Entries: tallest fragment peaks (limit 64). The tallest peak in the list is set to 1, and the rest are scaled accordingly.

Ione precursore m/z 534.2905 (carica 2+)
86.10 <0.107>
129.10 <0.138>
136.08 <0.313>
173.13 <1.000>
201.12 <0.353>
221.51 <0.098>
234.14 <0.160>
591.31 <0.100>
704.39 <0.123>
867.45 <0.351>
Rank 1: SIYLNKDSK
Reliability: secure, 99%
Modified residues: none
Formula: C47H78N12O16
Error: +0.5 ppm
Intensity explained: 96%
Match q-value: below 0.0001
Measured neutral mass: 1066.566 Da
Order not fixed by the main ion series: S1-I2, L4-N5, K6-D7, S8-K9
Peaks accounted for:
immonium L/I 86.10
y1-18 129.10
immonium Y 136.08
a2 173.13
b2 201.12
y2 234.14
b5 591.31
y6 704.39
y7 867.45

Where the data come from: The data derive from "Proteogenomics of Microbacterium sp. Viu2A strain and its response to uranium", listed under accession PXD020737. Biological source: Microbacterium sp. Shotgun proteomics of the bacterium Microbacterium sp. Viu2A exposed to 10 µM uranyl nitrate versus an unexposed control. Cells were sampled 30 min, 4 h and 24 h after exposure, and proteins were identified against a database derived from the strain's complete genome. The sample: strain: Viu2A. Protease used: trypsin. Data acquired on Q Exactive HF.